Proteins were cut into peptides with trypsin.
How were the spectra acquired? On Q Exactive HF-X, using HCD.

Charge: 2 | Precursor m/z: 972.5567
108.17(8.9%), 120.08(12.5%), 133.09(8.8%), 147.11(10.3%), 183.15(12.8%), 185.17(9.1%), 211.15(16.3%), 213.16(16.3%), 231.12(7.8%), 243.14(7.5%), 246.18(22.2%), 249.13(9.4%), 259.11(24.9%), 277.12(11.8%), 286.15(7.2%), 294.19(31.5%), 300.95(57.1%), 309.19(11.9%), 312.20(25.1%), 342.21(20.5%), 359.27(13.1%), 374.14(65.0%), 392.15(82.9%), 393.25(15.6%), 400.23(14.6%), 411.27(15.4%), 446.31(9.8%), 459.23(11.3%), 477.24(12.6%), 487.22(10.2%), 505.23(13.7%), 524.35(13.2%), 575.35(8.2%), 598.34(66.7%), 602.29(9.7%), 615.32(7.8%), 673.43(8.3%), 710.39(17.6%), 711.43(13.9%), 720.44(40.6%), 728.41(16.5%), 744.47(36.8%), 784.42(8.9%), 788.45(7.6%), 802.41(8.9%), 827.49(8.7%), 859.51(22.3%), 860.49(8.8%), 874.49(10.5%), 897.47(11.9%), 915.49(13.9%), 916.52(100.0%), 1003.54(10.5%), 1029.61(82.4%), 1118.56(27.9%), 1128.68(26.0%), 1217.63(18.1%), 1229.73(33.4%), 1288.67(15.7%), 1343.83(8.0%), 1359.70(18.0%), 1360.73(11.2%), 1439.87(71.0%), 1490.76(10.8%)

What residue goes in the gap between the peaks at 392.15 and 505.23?
The observed gap, 113.08, agrees with the residue mass of leucine or isoleucine (L/I), 113.08.

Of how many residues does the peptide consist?
Its length is 18 residues.

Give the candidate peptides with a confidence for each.
EFDLPLTVLGN(+0.98)ASNLIVK
Match probability: 0.99

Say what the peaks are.
120.08: imm. F, 147.11: y1, 183.15: int(LP-CO), 185.17: int(VL-CO), 211.15: int(LP), 213.16: int(VL), 246.18: y2, 249.13: a2, 259.11: b2-H2O, 277.12: b2, 294.19: int(PLT-H2O), 312.20: int(PLT), 359.27: y3, 374.14: b3-H2O, 392.15: b3, 411.27: int(PLTV), 477.24: a4, 487.22: b4-H2O, 505.23: b4, 524.35: int(PLTVL), 602.29: b5, 673.43: y6, 711.43: y14-H2O++, 720.44: y14++, 744.47: y7, 859.51: y8, 897.47: b8-H2O, 915.49: b8, 916.52: y9, 1029.61: y10, 1128.68: y11, 1229.73: y12, 1439.87: y14

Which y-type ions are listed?
y1, y2, y3, y6, y7, y8, y9, y10, y11, y12 and y14.

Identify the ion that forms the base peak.
m/z: 916.52 | Ion: y9 | Description: the last 9 residues (GNASNLIVK), charge 1+

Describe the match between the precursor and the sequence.
Calculation gives m/z 972.5380, hence an error of +19.2 ppm.

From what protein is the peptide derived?
UDP-N-acetylenolpyruvoylglucosamine reductase (murB, A0A2R8A315, Carnobacterium divergens), residues 54 to 71.